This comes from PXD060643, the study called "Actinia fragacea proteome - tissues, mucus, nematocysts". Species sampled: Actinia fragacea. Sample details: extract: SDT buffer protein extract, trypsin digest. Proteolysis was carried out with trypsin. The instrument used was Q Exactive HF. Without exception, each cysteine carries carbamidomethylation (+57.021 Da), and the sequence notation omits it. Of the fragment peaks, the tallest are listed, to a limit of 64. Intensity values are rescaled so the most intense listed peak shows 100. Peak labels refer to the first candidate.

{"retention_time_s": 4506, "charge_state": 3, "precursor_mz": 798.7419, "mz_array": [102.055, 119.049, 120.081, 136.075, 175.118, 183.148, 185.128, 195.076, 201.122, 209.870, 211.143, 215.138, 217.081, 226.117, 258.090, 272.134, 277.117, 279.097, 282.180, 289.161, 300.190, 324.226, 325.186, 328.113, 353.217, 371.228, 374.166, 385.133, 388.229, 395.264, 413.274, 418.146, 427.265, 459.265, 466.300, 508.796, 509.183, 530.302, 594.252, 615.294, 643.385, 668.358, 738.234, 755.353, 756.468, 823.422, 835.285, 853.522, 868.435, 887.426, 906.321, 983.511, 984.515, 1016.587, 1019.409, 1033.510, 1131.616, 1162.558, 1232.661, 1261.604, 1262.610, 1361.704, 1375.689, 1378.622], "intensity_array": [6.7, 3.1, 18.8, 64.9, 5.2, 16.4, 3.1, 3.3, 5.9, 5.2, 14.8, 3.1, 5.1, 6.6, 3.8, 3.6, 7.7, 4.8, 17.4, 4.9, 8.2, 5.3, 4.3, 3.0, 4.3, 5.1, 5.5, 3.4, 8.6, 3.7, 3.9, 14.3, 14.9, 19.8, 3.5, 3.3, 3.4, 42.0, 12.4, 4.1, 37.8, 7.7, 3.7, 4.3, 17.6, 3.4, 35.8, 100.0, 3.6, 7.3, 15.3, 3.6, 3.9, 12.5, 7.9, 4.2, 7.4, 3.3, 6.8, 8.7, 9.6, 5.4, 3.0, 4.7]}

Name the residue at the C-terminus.
R, that is, arginine.

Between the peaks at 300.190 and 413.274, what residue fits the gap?
Observed 113.084, residue mass 113.084, matched to leucine or isoleucine (L/I).

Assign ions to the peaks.
102.055 (imm(E)) | 120.081 (imm(F)) | 136.075 (imm(Y)) | 175.118 (y1+) | 183.148 (int PL-CO) | 185.128 (int LA) | 201.122 (b2+) | 211.143 (int PL) | 217.081 (int ES) | 272.134 (y2-NH3+) | 277.117 (int FE) | 279.097 (int DY) | 282.180 (b3-H2O+) | 289.161 (y2+) | 300.190 (b3+) | 324.226 (int PLL) | 371.228 (int SVLA) | 388.229 (y3+) | 395.264 (b4-H2O+) | 413.274 (b4+) | 427.265 (y8++) | 459.265 (y4+) | 466.300 (b5-H2O+) | 508.796 (y9++) | 509.183 (int ETDY) | 530.302 (y5+) | 643.385 (y6+) | 756.468 (y7+) | 853.522 (y8+) | 868.435 (b9-H2O+) | 1016.587 (y9+) | 1033.510 (b10+) | 1131.616 (y10+) | 1162.558 (b11+) | 1232.661 (y11+) | 1361.704 (y12+) | 1378.622 (b13+)

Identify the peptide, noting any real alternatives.
ISVLADESAFETDYPLLAAVNR (near certain, 99%)

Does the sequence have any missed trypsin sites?
Missed sites: 0.